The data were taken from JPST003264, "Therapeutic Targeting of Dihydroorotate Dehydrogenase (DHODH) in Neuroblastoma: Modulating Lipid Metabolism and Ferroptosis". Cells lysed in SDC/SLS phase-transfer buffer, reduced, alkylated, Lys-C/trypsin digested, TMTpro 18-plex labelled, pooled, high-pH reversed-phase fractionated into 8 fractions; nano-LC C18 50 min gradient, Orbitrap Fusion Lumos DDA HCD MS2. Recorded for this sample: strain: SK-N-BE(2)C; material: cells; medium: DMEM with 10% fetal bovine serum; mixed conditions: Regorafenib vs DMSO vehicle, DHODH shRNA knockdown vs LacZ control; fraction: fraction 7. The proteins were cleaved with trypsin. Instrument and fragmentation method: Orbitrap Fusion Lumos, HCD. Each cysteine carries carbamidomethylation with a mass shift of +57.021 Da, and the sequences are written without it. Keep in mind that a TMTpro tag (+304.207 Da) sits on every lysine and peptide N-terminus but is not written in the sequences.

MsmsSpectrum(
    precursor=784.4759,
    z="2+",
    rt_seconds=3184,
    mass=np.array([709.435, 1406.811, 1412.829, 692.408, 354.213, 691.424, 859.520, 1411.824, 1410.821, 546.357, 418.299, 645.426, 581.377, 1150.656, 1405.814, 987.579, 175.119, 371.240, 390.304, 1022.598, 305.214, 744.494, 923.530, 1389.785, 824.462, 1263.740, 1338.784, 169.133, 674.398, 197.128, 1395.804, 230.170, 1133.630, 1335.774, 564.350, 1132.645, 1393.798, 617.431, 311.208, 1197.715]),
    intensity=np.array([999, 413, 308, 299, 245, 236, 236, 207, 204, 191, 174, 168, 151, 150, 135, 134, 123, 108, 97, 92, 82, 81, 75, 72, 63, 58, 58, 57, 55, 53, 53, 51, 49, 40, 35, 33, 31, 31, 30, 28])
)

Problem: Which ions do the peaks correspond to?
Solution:
* 175.12 = y1 +R
* 371.24 = y3 +PV
* 581.38 = y5 +PL
* 709.44 = y6 +Q
* 824.46 = y7 +D
* 923.53 = y8 +V
* 1022.60 = y9 +V
* 1150.66 = y10 +Q
* 418.30 = b1 +L
* 546.36 = b2 +Q
* 645.43 = b3 +V
* 744.49 = b4 +V
* 859.52 = b5 +D
* 987.58 = b6 +Q
* 1197.72 = b8 +PL
* 354.21 = y3-NH3
* 564.35 = y5-NH3
* 692.41 = y6-NH3
* 1132.65 = y10-H2O
* 1133.63 = y10-NH3
* 390.30 = a1
* 617.43 = a3
* 169.13 = int. PV-CO
* 197.13 = int. PV
* 305.21 = intact tag

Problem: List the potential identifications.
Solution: LQVVDQPLPVR, 0.99

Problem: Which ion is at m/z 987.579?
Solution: That peak, m/z 987.579, is b6: the first 6 residues (LQVVDQ), charge 1+.